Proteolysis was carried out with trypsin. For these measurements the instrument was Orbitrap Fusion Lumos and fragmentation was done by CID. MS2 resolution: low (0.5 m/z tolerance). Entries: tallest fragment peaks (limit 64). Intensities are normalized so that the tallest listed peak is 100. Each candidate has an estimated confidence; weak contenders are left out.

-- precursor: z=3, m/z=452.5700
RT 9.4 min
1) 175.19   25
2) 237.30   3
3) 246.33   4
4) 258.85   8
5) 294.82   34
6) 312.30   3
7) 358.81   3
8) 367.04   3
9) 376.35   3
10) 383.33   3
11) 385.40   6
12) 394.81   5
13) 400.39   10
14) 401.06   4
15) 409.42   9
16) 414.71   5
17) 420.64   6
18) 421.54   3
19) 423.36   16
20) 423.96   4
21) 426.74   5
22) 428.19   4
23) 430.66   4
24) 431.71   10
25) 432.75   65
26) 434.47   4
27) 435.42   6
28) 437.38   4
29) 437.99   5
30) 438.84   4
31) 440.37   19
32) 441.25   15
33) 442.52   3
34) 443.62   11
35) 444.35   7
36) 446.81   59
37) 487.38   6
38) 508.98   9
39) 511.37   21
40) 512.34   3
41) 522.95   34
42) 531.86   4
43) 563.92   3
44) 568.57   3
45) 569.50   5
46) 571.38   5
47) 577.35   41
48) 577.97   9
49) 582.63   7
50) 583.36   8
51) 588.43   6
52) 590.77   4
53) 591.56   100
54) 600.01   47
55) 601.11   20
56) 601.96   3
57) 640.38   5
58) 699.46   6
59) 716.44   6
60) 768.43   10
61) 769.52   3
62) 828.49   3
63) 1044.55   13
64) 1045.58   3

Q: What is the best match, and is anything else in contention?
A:
1. (tmt)-SRDQEAGAHR (99%)

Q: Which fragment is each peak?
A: 175.19 -> y1; 237.30 -> b2 2+; 294.82 -> b3 2+; 358.81 -> b4 2+; 383.33 -> y3; 423.36 -> b5 2+ or y4-NH3; 440.37 -> y4; 446.81 -> precursor-H2O 3+; 487.38 -> b7 2+; 511.37 -> y5; 512.34 -> y5 13C; 522.95 -> b8 2+; 571.38 -> b3-NH3; 588.43 -> b3; 591.56 -> b9 2+; 640.38 -> y6; 699.46 -> b4-NH3; 716.44 -> b4; 768.43 -> y7; 769.52 -> y7 13C; 828.49 -> b5-NH3; 1044.55 -> b8; 1045.58 -> b8 13C